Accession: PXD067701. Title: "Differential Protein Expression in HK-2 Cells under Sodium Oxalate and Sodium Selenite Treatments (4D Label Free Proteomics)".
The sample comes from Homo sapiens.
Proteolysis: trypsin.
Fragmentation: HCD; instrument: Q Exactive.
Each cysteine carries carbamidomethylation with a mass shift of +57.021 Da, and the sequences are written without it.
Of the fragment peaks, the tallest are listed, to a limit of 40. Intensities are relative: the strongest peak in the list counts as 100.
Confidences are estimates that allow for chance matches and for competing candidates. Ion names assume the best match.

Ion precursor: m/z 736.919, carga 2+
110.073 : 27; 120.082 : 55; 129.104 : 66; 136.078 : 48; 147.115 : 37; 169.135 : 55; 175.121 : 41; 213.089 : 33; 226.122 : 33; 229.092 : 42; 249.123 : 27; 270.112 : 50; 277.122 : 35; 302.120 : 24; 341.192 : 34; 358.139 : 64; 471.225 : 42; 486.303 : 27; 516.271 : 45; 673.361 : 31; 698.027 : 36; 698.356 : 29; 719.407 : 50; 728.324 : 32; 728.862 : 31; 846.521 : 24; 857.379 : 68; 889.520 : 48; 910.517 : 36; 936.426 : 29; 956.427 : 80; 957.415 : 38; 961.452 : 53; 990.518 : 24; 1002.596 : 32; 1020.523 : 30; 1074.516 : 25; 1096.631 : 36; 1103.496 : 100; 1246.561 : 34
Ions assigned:
y1 +K	147.12
y7	719.41
y9 +AV	889.52
y10 +I	1002.60
b2 +NN	229.09
b3 +E	358.14
b4 +L	471.23
y1-18	129.10
Best candidate: NNELIAVGK(+43.01)GSSLK
Assignment confidence: weak
Competing matches: -